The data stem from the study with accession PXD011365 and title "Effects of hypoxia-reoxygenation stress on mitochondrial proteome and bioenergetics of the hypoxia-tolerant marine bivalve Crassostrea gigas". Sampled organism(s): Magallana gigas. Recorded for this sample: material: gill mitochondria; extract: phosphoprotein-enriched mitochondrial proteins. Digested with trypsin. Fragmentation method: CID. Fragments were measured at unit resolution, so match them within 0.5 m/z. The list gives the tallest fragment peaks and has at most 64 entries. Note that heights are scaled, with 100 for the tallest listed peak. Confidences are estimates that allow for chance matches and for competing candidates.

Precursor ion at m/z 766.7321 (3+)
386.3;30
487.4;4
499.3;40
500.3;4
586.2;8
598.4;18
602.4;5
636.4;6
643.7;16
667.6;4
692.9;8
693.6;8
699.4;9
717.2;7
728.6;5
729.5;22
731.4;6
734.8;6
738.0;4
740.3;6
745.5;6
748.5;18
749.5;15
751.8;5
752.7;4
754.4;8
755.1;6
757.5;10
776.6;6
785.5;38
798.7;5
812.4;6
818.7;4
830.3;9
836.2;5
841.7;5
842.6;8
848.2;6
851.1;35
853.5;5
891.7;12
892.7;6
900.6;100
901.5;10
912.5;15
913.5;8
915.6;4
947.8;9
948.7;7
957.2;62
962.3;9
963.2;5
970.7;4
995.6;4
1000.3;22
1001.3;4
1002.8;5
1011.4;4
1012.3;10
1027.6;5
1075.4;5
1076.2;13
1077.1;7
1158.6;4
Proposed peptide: EMVEDIIAEQIANIMVLPNR
Probability: 0.99
Molecular formula: C99H168N26O32S2 | Precursor error: -0.6 ppm | Bonds covered: 9 of 19 | Measured neutral mass: 2297.174 Da | Residues the ladder does not order: E1-D5, A8-Q10, A12-N13, P18-R20
Peak assignments: y3 (386.3) | y4 (499.3) | y4 iso1 (500.3) | y5 (598.4) | b11^2 (636.4) | y12^2 or b6-H2O (699.4) | y6 (729.5) | b14^2 (785.5) | b7-H2O (812.4) | b7 (830.3) | y7 (842.6) | y15^2 (848.2) | b15^2 (851.1) | b16-H2O^2 (891.7) | b16^2 (900.6) | b17^2 (957.2) | y9 (1027.6) | y19-H2O^2 (1076.2) | b10 (1158.6)